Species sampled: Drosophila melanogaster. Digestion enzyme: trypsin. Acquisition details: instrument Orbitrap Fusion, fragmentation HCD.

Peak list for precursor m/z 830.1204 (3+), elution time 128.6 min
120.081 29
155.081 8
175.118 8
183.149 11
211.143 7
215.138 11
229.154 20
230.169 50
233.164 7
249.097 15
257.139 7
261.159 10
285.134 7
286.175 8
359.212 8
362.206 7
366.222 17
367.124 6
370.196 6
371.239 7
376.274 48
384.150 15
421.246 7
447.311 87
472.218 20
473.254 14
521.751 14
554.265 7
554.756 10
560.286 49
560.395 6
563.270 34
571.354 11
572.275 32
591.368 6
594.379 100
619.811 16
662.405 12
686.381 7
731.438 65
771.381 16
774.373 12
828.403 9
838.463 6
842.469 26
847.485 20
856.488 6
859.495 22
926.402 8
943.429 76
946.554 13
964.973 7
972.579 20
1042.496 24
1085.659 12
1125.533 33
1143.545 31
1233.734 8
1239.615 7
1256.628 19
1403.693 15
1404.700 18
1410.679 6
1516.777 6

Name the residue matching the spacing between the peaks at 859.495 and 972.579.
With a residue mass of 113.084, leucine or isoleucine (L/I) matches the gap of 113.084.

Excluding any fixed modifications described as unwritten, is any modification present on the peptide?
Yes, record a TMT 6/10/11-plex tag on the N-terminus and a TMT 6/10/11-plex tag on K18.

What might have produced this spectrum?
(tmt)-ENSPNGDVTLFLLQHFAK(tmt) (confident)

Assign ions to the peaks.
imm F 120.081
TL internal 215.138
whole tag 230.169
LF-CO internal 233.164
HF-CO internal 257.139
LF internal 261.159
HF internal 285.134
b1 359.212
TLF internal 362.206
y4^2+ 366.222
y1 376.274
PNGD internal 384.150
y2 447.311
b2 473.254
b3 560.286
y3 594.379
y4 731.438
b5 771.381
b6 828.403
y5-NH3 842.469
y5 859.495
b7-NH3 926.402
b7 943.429
y6 972.579
b8 1042.496
y7 1085.659
b9-H2O 1125.533
b9 1143.545
b10 1256.628
b11 1403.693
b11 iso1 1404.700
b12 1516.777

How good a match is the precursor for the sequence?
The m/z calculates to 830.1249, so the error is -5.4 ppm.

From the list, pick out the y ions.
y1, y2, y3, y4, y5, y6 and y7.

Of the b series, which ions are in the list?
b1, b2, b3, b5, b6, b7, b8, b9, b10, b11 and b12.

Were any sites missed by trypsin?
There are none.